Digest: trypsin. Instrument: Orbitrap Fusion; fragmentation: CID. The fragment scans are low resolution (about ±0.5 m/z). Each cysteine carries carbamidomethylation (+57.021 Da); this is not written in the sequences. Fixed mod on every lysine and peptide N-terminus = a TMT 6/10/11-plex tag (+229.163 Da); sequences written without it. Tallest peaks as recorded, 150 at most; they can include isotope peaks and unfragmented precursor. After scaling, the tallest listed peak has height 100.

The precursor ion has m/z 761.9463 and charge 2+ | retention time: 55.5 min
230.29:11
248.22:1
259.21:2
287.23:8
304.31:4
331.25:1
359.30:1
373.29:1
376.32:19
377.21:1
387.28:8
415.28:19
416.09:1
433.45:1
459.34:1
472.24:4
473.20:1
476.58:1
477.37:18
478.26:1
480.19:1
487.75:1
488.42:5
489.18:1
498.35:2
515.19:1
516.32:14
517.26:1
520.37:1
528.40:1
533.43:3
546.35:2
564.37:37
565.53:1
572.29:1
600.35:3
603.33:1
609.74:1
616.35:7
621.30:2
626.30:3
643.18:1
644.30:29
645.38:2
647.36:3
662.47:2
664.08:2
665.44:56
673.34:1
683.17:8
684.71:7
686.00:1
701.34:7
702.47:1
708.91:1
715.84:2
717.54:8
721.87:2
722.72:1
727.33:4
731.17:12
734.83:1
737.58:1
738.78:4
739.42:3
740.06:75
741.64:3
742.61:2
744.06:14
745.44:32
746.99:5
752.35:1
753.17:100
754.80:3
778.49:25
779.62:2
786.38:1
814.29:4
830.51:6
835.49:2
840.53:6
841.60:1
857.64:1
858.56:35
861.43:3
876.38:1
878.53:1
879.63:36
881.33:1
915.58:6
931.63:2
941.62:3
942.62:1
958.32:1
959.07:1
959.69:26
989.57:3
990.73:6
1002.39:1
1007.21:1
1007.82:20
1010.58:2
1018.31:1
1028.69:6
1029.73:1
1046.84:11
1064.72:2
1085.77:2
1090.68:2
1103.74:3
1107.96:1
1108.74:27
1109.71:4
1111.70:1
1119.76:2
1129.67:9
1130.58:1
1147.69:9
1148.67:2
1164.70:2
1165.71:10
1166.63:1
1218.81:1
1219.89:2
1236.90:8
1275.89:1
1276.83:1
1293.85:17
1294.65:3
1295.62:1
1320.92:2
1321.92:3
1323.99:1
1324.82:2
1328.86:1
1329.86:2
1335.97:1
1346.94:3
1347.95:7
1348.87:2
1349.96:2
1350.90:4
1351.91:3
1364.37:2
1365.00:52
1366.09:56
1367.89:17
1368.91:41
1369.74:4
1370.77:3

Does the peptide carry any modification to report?
None to report.

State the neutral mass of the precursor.
The calculation (m/z − 1.00728) × 2 returns 1521.878 Da.

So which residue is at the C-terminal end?
The residue is lysine (K).

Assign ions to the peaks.
y1 at 376.32 | y2 at 477.37 | y3 at 564.37 | y4 at 665.44 | y5 at 778.49 | y6 at 879.63 | y7 at 1007.82 | y8 at 1108.74 | b1 at 287.23 | b2 at 415.28 | b3 at 516.32 | b4 at 644.30 | b5 at 745.44 | b6 at 858.56 | b7 at 959.69 | b9 at 1147.69 | y4-H2O at 647.36 | y7-H2O at 989.57 | b3-H2O at 498.35 | b4-H2O at 626.30 | b6-H2O at 840.53 | b7-H2O at 941.62 | b8-H2O at 1028.69 | b9-H2O at 1129.67 | a2 at 387.28 | a3 at 488.42 | a4 at 616.35 | a6 at 830.51 | precursor-H2O++ at 753.17 | y1 isotope at 377.21 | b2 isotope at 416.09 | y2 isotope at 478.26 | b3 isotope at 517.26 | y3 isotope at 565.53 | b4 isotope at 645.38 | y5 isotope at 779.62 | b8-H2O isotope at 1029.73 | y8 isotope at 1109.71 | b9 isotope at 1148.67

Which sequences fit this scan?
GQTQTLTSTK (99%)